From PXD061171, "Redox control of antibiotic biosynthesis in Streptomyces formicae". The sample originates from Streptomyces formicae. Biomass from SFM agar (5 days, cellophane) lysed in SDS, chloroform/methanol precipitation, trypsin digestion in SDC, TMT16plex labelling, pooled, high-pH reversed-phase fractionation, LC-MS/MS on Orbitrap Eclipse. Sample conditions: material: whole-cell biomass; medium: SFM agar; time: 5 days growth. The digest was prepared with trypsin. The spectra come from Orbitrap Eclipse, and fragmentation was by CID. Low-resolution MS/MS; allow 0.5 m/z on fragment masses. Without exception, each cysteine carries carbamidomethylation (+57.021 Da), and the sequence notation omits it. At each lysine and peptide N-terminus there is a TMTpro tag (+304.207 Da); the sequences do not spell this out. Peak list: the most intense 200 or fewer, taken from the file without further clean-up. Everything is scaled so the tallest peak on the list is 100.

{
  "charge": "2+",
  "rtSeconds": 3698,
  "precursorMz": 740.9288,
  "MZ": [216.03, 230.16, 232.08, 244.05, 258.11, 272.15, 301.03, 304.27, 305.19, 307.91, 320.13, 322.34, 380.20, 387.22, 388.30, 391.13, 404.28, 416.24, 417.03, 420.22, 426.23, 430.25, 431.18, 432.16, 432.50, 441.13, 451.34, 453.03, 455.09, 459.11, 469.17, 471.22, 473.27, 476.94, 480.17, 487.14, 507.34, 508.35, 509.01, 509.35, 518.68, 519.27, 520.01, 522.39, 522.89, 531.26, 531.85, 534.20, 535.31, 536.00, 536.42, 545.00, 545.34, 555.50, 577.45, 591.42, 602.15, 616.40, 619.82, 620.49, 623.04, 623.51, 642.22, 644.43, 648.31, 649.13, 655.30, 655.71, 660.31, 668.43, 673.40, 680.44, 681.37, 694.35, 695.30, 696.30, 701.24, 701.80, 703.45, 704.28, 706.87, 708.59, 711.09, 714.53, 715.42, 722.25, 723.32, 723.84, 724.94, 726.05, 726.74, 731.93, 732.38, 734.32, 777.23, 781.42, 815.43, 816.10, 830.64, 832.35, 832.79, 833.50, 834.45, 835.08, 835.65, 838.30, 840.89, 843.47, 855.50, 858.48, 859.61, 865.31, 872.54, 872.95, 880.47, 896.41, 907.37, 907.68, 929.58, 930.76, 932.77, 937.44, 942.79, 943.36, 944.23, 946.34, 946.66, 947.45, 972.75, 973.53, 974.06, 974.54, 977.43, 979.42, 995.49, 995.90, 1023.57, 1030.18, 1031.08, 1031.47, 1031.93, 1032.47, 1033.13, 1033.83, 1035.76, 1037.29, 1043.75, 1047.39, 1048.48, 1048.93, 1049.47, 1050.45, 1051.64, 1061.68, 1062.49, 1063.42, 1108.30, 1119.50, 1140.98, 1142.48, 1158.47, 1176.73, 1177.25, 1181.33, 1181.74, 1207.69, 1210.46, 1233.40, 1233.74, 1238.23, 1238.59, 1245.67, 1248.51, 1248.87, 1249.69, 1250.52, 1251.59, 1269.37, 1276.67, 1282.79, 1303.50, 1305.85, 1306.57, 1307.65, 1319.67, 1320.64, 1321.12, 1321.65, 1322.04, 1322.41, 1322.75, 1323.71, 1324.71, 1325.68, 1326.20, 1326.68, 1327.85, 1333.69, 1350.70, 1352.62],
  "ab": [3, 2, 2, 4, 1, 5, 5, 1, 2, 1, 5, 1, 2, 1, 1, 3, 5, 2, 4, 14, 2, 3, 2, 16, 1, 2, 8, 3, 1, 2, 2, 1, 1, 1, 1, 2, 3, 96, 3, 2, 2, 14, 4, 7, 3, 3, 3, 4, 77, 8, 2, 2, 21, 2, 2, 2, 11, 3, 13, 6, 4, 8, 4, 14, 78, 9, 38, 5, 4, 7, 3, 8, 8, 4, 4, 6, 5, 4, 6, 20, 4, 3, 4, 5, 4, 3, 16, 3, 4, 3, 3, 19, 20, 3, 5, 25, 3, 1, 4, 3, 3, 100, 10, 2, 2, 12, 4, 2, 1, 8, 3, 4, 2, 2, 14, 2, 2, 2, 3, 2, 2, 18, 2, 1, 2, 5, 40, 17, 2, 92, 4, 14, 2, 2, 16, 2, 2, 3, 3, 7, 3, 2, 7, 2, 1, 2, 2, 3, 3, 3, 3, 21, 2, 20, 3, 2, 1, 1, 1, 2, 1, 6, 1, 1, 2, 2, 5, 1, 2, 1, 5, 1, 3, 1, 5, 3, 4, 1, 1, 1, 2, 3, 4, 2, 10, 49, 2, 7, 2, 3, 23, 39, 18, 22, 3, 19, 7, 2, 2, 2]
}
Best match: DDIPLDGK [confident]
Chemical formula: C53[13C]14H111N11[15N]4O21 | Theoretical neutral mass: 1479.8430 Da | Explained intensity: 38% | Backbone bonds with an ion: 6 of 7 | Protein's organism: Streptomyces formicae | Precursor neutral mass: 1479.843 Da | Order not fixed by the main ion series: P4-L5
Peak annotations:
mz,ion
420.22,b1
451.34,y1
507.34,a2
508.35,y2
535.31,b2
623.51,y3
648.31,b3
649.13,b3 iso1
731.93,parent-H2O++
833.50,y5
834.45,y5 iso1
858.48,b5
859.61,b5 iso1
929.58,y6-NH3
946.66,y6
973.53,b6
1061.68,y7
1062.49,y7 iso1